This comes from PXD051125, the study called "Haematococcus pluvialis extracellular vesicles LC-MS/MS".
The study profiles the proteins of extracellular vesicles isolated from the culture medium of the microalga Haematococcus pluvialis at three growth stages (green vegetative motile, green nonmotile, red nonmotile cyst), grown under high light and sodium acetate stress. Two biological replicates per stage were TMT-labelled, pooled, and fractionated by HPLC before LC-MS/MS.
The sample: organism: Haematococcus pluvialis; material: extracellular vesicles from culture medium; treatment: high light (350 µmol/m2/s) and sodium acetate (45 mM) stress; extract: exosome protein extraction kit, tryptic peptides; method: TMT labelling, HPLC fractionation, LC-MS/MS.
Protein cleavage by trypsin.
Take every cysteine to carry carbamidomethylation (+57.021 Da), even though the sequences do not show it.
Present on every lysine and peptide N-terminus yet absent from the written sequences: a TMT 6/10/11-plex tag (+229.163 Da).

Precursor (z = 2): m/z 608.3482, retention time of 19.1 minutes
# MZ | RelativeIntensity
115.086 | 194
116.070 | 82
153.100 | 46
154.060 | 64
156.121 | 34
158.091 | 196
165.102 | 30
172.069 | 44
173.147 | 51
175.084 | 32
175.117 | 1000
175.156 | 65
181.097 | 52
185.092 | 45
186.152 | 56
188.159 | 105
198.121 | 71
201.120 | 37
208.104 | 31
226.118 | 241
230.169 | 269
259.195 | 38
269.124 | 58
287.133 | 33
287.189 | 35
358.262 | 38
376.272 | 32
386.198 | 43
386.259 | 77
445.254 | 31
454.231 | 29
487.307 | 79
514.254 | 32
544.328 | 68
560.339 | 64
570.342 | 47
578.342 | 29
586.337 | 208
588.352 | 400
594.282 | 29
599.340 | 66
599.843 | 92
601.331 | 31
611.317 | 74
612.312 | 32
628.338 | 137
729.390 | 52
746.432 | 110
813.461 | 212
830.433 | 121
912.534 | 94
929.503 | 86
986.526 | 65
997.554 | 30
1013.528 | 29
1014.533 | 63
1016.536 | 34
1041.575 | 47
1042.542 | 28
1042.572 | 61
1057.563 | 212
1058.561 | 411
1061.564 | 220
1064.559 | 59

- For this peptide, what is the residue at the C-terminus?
  R = arginine.

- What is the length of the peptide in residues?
  Length: 9 residues.

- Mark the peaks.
  175.117 [y1 +R], 628.338 [y5], 729.390 [y6 +T], 830.433 [y7 +T], 929.503 [y8 +V], 287.189 [b1 +G], 386.259 [b2 +V], 487.307 [b3 +T], 588.352 [b4 +T], 813.461 [b6 +PQ], 912.534 [b7 +V], 1041.575 [b8 +E], 158.091 [y1-NH3], 287.133 [y2-NH3], 386.198 [y3-NH3], 514.254 [y4-NH3], 611.317 [y5-NH3], 570.342 [b4-H2O], 259.195 [a1], 358.262 [a2], 599.340 [precursor-H2O++], 198.121 [int PQ-CO], 226.118 [int PQ], 454.231 [int PQVE], 230.169 [cleaved tag], 599.843 [precursor-H2O++ 13C], 1042.572 [b8 13C]

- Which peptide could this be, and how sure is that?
  GVTTPQVER
Probability: 99%

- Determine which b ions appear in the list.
  b1, b2, b3, b4, b6, b7 and b8.

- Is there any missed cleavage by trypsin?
  No site was missed.